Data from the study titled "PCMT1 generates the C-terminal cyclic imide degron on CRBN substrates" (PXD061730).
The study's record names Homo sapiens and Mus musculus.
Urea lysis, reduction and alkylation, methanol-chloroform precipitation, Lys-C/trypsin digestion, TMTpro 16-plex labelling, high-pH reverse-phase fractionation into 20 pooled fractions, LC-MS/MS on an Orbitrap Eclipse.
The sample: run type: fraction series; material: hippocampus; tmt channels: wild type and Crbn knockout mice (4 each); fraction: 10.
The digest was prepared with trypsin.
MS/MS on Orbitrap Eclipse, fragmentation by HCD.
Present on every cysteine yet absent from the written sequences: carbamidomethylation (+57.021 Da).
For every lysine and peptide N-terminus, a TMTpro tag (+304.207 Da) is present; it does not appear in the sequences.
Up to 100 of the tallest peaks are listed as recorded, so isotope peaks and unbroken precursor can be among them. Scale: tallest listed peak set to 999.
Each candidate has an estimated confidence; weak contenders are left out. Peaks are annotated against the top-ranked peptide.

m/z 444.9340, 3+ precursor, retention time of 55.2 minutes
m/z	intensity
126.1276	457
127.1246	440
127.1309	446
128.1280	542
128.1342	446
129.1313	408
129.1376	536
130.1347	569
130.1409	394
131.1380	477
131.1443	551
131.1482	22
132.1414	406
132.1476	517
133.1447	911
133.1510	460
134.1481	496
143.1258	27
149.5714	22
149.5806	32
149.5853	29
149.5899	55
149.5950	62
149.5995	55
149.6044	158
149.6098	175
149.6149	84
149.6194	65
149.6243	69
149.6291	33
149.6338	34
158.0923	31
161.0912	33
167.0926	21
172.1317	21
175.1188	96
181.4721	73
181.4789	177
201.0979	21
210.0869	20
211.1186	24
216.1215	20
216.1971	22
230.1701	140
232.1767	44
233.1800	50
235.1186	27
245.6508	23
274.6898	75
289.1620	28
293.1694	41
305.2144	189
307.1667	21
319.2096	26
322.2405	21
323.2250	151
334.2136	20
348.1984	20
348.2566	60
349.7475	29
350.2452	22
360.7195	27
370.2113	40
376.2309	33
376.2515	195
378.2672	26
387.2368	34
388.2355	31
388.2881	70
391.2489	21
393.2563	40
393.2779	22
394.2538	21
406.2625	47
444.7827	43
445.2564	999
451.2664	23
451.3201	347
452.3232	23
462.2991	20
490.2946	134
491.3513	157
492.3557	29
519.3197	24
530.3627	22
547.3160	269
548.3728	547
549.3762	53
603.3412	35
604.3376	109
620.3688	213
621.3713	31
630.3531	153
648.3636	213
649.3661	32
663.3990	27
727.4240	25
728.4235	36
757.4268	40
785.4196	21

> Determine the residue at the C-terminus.
Lysine, symbol K.

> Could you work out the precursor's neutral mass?
M = (m/z − 1.00728) × 3 = 1331.780 Da.

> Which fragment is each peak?
y1 at 451.3201, y2 at 548.3728, y2(2+) at 274.6898, b1 at 376.2515, b2 at 490.2946, b3 at 547.3160, b4 at 648.3636, b5 at 785.4196, y2-H2O at 530.3627, b4-H2O at 630.3531, a1 at 348.2566, a2 at 462.2991, a3 at 519.3197, a4 at 620.3688, a5 at 757.4268, cleaved tag at 305.2144, reporter ion at 126.1276, reporter ion at 127.1246, reporter ion at 127.1309, reporter ion at 128.1280, reporter ion at 128.1342, reporter ion at 129.1313, reporter ion at 129.1376, reporter ion at 130.1347, reporter ion at 130.1409, reporter ion at 131.1380, reporter ion at 131.1443, reporter ion at 131.1482, reporter ion at 132.1414, reporter ion at 132.1476, reporter ion at 133.1447, reporter ion at 133.1510, reporter ion at 134.1481, y1 iso1 at 452.3232, y2 iso1 at 549.3762, a4 iso1 at 621.3713, b4 iso1 at 649.3661

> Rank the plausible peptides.
ANGTHPK
Confidence: firm, 99%
Other possibilities: none

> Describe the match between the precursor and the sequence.
Theoretical m/z = 444.9342, thus error = -0.4 ppm.

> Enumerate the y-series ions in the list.
y1 and y2.